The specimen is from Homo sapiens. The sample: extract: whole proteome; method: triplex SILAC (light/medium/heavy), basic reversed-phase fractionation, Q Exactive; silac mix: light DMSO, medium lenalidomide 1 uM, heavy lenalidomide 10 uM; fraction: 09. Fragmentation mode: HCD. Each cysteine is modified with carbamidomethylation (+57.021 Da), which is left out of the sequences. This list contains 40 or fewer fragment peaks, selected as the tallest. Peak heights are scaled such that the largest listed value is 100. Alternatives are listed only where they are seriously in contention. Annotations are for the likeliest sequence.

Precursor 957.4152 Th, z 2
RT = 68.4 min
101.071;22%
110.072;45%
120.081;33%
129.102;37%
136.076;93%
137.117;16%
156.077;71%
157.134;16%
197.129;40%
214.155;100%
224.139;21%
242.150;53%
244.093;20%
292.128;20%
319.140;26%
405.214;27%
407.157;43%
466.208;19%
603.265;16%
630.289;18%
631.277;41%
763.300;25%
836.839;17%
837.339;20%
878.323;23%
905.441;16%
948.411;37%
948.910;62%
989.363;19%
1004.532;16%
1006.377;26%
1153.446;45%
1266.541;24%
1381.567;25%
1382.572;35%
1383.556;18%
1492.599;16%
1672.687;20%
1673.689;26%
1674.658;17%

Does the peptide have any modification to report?
The answer is no.

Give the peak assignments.
101.071 (a1) | 110.072 (imm H) | 120.081 (imm F) | 136.076 (imm Y) | 156.077 (y1) | 214.155 (a2) | 224.139 (b2-18) | 242.150 (b2) | 244.093 (int QD) | 292.128 (int YQ) | 319.140 (y2) | 405.214 (b3) | 407.157 (int YQD) | 466.208 (y3) | 603.265 (y4) | 630.289 (b5-18) | 631.277 (b5-17) | 763.300 (y5) | 836.839 (y12^2) | 837.339 (y12^2+i) | 878.323 (y6) | 948.411 (precursor-18^2) | 948.910 (precursor-17^2) | 989.363 (y7-17) | 1006.377 (y7) | 1153.446 (y8) | 1266.541 (y9) | 1381.567 (y10) | 1382.572 (y10+i) | 1492.599 (y11-17) | 1672.687 (y12) | 1673.689 (y12+i)

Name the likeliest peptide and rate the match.
QIYQDLFQDCHFYH
Conf.: 99%

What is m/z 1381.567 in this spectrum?
The ion y10 gives the peak at m/z 1381.567; it corresponds to the last 10 residues (DLFQDCHFYH), charge 1+.

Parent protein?
Outer kinetochore KNL1 complex subunit KNL1 (KNL1, Q8NG31), residues 2329 to 2342.

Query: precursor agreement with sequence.
Compared with the calculated m/z (957.4174), the error amounts to -2.3 ppm.